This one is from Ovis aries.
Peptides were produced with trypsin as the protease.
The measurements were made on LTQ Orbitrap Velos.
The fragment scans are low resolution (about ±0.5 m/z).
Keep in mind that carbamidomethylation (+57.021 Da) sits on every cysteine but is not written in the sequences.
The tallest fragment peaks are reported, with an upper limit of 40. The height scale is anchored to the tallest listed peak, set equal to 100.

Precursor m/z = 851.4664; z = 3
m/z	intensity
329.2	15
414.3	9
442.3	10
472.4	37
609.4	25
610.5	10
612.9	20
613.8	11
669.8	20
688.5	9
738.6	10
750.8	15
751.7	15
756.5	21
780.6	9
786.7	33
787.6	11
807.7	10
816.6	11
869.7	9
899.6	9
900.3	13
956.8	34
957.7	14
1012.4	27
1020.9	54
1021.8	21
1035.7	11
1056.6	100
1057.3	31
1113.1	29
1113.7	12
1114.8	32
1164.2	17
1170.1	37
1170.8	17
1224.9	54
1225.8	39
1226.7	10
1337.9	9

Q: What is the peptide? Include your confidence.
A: TLNLAQNLLAYLPEELFHPLSR, probability 99%

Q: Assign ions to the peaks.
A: 329.2: b3; 414.3: a4; 442.3: b4; 472.4: y4; 609.4: y5; 610.5: y5 isotope; 612.9: y10++; 669.8: y11++; 738.6: b7-NH3 or y6-H2O; 750.8: y12++; 756.5: y6; 786.7: y13++; 869.7: y7; 956.8: y16++; 1020.9: y17++; 1035.7: b10-NH3; 1113.1: y19++; 1170.1: y20++; 1224.9: y10; 1225.8: y10 isotope; 1337.9: y11

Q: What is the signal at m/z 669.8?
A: The peak at m/z 669.8 is y11++: the last 11 residues (LPEELFHPLSR), charge 2+.

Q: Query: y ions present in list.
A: y4, y5, y6, y7, y10, y11, y12, y13, y16, y17, y19 and y20.

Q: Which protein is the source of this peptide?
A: Carboxypeptidase N subunit 2 (JEQ12_001474, A0A836AQC4), residues 173 to 194; it is shared, with other genes numbering 1.